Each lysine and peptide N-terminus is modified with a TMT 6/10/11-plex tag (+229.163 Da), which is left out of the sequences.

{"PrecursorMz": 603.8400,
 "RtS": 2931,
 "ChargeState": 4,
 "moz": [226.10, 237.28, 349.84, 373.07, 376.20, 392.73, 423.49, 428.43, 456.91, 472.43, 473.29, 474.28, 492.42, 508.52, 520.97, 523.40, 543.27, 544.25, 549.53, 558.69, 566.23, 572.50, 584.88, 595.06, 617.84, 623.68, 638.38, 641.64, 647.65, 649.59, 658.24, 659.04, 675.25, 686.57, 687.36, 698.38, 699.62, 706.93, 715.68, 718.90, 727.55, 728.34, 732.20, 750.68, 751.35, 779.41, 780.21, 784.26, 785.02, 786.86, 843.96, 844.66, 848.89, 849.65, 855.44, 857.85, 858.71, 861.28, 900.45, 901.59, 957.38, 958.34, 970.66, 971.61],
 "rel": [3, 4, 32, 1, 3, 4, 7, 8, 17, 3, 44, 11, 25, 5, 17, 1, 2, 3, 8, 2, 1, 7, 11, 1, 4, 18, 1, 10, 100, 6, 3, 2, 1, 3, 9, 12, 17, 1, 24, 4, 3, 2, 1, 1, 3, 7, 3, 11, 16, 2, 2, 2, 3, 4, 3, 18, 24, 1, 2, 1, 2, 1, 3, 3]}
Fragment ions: 376.20 y(1), 473.29 y(2), 237.28 y(2)(2+), 544.25 y(3), 698.38 y(5), 349.84 y(5)(2+), 658.24 y(11)(2+), 687.36 y(12)(2+), 715.68 y(13)(2+), 779.41 y(15)(2+), 727.55 b(5), 855.44 b(7), 428.43 b(7)(2+), 456.91 b(8)(2+), 492.42 b(9)(2+), 520.97 b(10)(2+), 549.53 b(11)(2+), 584.88 b(12)(2+), 699.62 b(14)(2+), 857.85 b(17)(2+), 970.66 b(20)(2+), 718.90 b(15)-H2O(2+), 784.26 b(6) or b(16)(2+), 474.28 y(2) M+1
Best candidate: LQQGAGAGAGGAQTGLFPGAPK
Confidence: 99%
Molecular formula: C101[13C]8H176N28[15N]2O31
Share of listed intensity explained: 54%
Bonds covered: 12 of 21
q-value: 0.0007
Protein match: Zinc finger protein ZFPM1 (ZFPM1, Q8IX07)
Location: 554-575
Neutral mass: 2411.331 Da

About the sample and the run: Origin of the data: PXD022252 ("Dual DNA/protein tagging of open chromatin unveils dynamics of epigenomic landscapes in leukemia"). The analysed material came from Homo sapiens. Experimental condition: material: nuclear lysate; extract: streptavidin enrichment of biotin-tagged chromatin proteins. Proteins were subjected to digestion with trypsin. Acquisition details: instrument LTQ Orbitrap, fragmentation CID. Fragment masses are of low resolution, good to about 0.5 m/z.